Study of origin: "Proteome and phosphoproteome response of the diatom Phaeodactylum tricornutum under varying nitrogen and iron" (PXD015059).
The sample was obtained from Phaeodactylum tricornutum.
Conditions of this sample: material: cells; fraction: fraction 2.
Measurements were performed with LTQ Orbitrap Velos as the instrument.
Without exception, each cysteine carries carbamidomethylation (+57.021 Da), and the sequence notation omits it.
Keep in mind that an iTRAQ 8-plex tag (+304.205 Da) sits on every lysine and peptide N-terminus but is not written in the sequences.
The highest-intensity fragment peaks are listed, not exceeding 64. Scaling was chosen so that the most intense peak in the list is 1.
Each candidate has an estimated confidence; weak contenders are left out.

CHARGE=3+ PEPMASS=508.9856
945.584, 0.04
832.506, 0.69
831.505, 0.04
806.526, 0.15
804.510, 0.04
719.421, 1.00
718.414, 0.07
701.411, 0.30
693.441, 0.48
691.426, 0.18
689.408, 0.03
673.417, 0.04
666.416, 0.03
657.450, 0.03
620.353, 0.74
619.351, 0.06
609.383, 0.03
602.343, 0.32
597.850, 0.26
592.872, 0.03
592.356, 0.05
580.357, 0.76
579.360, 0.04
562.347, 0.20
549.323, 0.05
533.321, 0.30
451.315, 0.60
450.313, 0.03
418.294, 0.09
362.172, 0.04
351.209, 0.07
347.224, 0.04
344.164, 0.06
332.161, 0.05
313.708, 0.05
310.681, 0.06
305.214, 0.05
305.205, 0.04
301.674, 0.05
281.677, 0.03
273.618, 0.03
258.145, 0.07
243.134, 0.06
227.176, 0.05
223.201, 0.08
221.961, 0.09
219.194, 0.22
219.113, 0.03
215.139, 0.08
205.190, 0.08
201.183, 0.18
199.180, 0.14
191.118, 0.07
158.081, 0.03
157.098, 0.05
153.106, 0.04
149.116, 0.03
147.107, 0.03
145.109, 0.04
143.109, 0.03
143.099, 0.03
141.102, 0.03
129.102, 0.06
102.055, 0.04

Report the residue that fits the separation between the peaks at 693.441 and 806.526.
The gap comes to 113.085. The residue that fits is leucine or isoleucine (L/I), residue mass 113.084.

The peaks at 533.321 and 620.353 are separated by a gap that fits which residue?
The interval measures 87.032 and matches serine (S), residue mass 87.032.

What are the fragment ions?
y1 at 451.315, y2 at 580.357, y3 at 693.441, y3++ at 347.224, y4 at 806.526, b1 at 418.294, b2 at 533.321, b3 at 620.353, b4 at 719.421, b5 at 832.506, b6 at 945.584, y2-H2O at 562.347, y2-H2O++ at 281.677, b3-H2O at 602.343, b4-H2O at 701.411, a3 at 592.356, a4 at 691.426, a5 at 804.510, internal LL-CO at 199.180, internal LE-CO at 215.139, internal LL at 227.176, internal LE at 243.134, Imm-E at 102.055, whole tag at 305.214

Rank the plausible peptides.
LDSVLLEK
How sure: 0.99
Runners-up: none found

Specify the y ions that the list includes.
y1, y2, y3 and y4.

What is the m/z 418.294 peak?
m/z 418.294 = b1; the first residue (L), charge 1+.

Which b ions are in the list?
b1, b2, b3, b4, b5 and b6.

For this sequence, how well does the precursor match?
The m/z should be 508.9867 in theory, so the error is -2.3 ppm.